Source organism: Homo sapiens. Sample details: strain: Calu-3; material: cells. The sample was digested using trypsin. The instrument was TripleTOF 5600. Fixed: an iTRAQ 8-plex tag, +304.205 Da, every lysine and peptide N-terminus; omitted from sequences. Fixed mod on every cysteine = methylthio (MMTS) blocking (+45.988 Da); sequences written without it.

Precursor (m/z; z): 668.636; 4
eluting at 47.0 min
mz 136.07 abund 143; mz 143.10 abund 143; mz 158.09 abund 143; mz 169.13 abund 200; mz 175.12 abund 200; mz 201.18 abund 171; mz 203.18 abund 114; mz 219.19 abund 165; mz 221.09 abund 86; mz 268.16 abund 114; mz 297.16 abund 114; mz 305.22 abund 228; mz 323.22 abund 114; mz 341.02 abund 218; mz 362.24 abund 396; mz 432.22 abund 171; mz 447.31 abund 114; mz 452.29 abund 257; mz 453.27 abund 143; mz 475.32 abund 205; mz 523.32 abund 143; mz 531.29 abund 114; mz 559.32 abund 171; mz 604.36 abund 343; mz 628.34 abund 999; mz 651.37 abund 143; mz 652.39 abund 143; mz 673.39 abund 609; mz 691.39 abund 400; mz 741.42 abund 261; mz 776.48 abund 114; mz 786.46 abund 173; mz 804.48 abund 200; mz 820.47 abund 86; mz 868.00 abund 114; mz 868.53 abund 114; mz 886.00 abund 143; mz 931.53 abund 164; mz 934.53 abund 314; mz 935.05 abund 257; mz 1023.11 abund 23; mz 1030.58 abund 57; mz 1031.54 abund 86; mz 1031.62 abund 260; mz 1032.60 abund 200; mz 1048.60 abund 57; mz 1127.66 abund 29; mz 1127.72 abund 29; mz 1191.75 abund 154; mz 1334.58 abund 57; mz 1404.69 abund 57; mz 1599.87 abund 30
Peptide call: GLESLPPLRPQQNPVLPVAGER, 99%
Modifications: only the fixed ones
Formula: C112[13C]7H199N34[15N]O34
Monoisotopic mass: 2670.5124 Da
Share of listed intensity explained: 53%
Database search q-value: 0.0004
Protein's organism: Homo sapiens
Residues the ladder does not order: P7-N13, P14-V15, A19-E21
Ions assigned: y1-NH3 = 158.09 | y1 = 175.12 | PVA internal = 268.16 | b1 = 362.24 | y4 = 432.22 | b2 = 475.32 | y5 = 531.29 | b3 = 604.36 | y6 = 628.34 | b4-H2O = 673.39 | b4 = 691.39 | y7 = 741.42 | a5 = 776.48 | b5-H2O = 786.46 | b5 = 804.48 | b13++ = 868.00 | y16++ = 886.00 | y17++ = 934.53